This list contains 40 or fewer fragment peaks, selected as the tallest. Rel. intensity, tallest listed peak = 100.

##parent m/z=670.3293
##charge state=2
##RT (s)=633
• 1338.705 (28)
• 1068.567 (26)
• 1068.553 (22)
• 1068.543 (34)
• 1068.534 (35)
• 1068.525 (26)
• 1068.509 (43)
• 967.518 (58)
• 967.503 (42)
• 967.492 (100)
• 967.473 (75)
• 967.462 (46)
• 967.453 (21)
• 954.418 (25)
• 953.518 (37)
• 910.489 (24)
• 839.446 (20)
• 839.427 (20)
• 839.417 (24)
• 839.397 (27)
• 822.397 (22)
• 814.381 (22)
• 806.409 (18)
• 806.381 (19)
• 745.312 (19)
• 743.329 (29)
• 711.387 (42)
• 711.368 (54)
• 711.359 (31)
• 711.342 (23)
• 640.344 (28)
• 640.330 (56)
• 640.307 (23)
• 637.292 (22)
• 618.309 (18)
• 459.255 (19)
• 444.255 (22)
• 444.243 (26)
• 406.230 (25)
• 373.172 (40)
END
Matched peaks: 373.17 b4; 406.23 y4; 459.26 y5-H2O; 640.33 y6; 711.37 y7; 822.40 y8-NH3; 839.43 y8; 967.49 y10; 1068.53 y11
Proposed peptides:
1) GDVTGAQAYASTAK, 99%
PTMs: none; Chemical formula: C56H90N16O22; Precursor error: +1.9 ppm; Backbone bonds with an ion: 6 of 13; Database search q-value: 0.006

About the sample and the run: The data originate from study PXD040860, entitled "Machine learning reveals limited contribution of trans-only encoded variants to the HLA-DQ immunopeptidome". The sample comes from Homo sapiens. The sample: run type: fraction series; strain: IHW09052; material: HLA-homozygous B lymphoblastoid cells; medium: RPMI with 15% fetal bovine serum and sodium pyruvate; extract: HLA-DQ-bound peptides (SPVL3 antibody affinity eluate); fraction: RP-HPLC fraction 16. Protease: none. The mass spectrometer used for acquisition was TripleTOF 5600.